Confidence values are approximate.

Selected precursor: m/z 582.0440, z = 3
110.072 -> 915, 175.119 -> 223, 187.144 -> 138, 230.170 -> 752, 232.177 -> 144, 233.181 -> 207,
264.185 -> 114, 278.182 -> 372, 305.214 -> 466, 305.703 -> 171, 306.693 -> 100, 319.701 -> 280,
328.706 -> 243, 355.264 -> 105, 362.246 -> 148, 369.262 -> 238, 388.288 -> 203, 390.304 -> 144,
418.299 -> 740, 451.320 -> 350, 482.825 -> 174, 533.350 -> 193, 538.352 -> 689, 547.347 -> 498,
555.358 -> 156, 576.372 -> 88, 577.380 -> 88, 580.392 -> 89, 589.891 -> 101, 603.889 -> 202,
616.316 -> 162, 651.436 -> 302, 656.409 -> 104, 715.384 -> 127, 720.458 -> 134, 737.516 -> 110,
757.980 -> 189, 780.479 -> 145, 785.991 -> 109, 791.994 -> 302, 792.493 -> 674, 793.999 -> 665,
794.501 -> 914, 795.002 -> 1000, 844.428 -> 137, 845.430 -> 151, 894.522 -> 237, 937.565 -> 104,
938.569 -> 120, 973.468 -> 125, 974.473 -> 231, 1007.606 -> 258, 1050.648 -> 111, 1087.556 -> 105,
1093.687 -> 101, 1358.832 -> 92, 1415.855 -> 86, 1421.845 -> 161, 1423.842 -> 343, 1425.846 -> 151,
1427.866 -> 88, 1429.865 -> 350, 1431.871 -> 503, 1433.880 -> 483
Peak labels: 451.320: y1, 538.352: y2, 651.436: y3, 780.479: y4, 894.522: y5, 1007.606: y6, 737.516: b1, 369.262: b1^2+, 482.825: b3^2+, 1093.687: b4, 547.347: b4^2+, 603.889: b5^2+, 576.372: precursor-NH3^3+, 305.214: cleaved tag
Leading candidate: [TMTpro]-K[TMTpro]LNEISK[TMTpro]
How sure: likely
Next best: [TMTpro]-K[TMTpro]LNELSK[TMTpro] (long shot)
These differ only by I and L, which have the same mass.
Neutral mass: 1743.110 Da

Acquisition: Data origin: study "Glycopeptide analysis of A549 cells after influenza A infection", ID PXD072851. The sample: organism: Homo sapiens; influenza A virus; strain: A549; material: cells; fraction: F14. Protein digestion was performed with trypsin. The technique used to fragment the peptides was HCD.